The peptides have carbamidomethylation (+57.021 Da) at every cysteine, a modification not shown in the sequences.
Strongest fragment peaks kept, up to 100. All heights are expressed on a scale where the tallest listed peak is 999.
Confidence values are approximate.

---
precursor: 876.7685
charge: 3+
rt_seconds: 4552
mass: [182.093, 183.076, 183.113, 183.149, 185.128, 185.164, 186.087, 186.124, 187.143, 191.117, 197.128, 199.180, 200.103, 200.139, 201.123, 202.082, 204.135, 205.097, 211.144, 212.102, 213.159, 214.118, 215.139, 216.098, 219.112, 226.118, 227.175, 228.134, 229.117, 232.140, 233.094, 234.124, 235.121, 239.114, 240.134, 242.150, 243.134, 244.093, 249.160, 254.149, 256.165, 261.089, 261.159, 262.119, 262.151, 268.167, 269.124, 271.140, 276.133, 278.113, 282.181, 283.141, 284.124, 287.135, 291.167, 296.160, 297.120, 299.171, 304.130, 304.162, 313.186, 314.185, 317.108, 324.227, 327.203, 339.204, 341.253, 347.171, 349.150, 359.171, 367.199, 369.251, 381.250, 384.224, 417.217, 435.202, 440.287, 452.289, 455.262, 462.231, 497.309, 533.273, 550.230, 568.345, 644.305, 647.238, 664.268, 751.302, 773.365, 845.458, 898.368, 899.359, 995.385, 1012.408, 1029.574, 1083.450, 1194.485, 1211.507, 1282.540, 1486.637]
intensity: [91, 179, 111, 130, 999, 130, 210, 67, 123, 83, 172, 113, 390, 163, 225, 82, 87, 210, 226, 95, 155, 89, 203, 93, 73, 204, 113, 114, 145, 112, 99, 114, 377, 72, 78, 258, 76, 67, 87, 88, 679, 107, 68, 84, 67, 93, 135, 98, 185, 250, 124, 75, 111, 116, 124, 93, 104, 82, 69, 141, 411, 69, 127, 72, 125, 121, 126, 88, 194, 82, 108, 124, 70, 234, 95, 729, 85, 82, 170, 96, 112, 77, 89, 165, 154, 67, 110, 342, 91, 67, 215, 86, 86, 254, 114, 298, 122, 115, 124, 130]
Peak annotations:
* 304.162 = y2
* 435.202 = y3
* 550.230 = y4
* 664.268 = y5
* 751.302 = y6
* 898.368 = y7
* 1012.408 = y8
* 1083.450 = y9
* 1211.507 = y10
* 1282.540 = y11
* 1486.637 = y13
* 185.128 = b2
* 256.165 = b3
* 369.251 = b4
* 497.309 = b5
* 568.345 = b6
* 1029.574 = b10
* 287.135 = y2-17
* 647.238 = y5-17
* 995.385 = y8-17
* 1194.485 = y10-17
* 341.253 = a4
* 242.150 = internal-ALG
* 271.140 = internal-AQA
* 276.133 = internal-GFA
* 299.171 = internal-NAL
* 313.186 = internal-AIQ
* 317.108 = internal-SND
* 347.171 = internal-FAQ
* 349.150 = internal-YNA
* 384.224 = internal-AAIQ
* 462.231 = internal-ALYN
First choice: LAAIQALYNALGFAQANFSNDMER (secure)
Modified residues: none
Formula: C116H178N32O36S
Theoretical neutral mass: 2627.2802 Da
Mass error: +1.3 ppm
Backbone bonds with an ion: 17 of 23
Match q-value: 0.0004
Residues whose order the peaks leave open: L1-A2, L7-A10, G12-F13, E23-R24

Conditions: Proteins were digested with trypsin. Fragmentation = HCD.